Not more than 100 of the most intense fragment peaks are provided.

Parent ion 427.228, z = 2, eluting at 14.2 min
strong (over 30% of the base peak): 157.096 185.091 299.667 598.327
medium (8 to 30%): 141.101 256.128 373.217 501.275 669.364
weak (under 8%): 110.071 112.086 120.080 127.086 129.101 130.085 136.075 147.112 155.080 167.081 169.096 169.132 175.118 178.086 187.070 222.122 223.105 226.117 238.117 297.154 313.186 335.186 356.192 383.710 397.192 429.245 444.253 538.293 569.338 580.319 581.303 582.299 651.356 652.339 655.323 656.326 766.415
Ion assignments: y6 = 598.33 | b2 = 185.09 | y6++ = 299.67 | a2 = 157.10 | y7 = 669.36 | y5 = 501.28 | b3 = 256.13 | PA-CO internal = 141.10 | y3 = 373.22 | PA internal = 169.10 | b3-H2O = 238.12 | y1 = 175.12 | y3-NH3 = 356.19 | APG internal = 226.12 | y6-NH3 = 581.30 | PG internal = 155.08 | y4 = 444.25 | y7++ = 335.19 | y7-NH3 = 652.34 | y8 = 766.42 | y7-H2O = 651.36 | y6-H2O = 580.32 | y8++ = 383.71 | imm. R-NH3 = 112.09 | b2-H2O = 167.08 | PG-CO internal = 127.09 | APGA internal = 297.15
Top hit: SPAPGAPTR
Estimated probability: 0.99
Competing matches: -
Chemical formula: C36H60N12O12
Calculated monoisotopic mass: 852.4454 Da
Matched intensity: 89%
Bond coverage: 7 of 8
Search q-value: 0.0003
Species: Homo sapiens
Residues the ladder does not order: P7-T8

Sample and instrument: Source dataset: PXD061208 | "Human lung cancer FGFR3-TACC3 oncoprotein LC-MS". Source species: Homo sapiens. Sample conditions: strain: A549; material: cell lysate immunoprecipitate; extract: anti-FLAG immunoprecipitation. The protease here was trypsin. Fragment spectra were generated by HCD and measured on Orbitrap Exploris 480.